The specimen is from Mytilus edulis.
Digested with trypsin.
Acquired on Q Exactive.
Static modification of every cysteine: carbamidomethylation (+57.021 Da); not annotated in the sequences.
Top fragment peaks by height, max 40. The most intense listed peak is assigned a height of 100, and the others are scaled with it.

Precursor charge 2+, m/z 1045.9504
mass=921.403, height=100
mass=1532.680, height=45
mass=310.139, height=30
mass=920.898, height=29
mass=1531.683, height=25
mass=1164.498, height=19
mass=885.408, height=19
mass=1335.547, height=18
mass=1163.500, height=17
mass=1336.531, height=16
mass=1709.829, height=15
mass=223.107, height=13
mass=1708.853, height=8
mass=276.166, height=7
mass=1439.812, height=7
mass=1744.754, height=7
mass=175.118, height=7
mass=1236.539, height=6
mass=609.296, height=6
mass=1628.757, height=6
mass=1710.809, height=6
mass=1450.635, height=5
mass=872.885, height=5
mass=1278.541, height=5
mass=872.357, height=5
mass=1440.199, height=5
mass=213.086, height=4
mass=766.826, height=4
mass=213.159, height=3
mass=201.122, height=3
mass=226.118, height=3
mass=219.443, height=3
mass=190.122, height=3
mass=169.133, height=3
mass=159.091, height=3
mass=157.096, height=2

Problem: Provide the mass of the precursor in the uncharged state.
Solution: The value is 2089.886 Da, the product of (m/z − 1.00728) and 2.

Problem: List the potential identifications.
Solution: SYPPDPVGDYDFEGFETR (99%)

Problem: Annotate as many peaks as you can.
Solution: y1 at 175.12 | a2 at 223.11 | y2 at 276.17 | int(PPD) at 310.14 | y5 at 609.30 | y7 at 885.41 | y16(2+) at 920.90 | y9 at 1163.50 | y9 iso1 at 1164.50 | y10 at 1278.54 | y11 at 1335.55 | y13 at 1531.68 | y13 iso1 at 1532.68

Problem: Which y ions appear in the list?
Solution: y1, y2, y5, y7, y9, y10, y11, y13 and y16.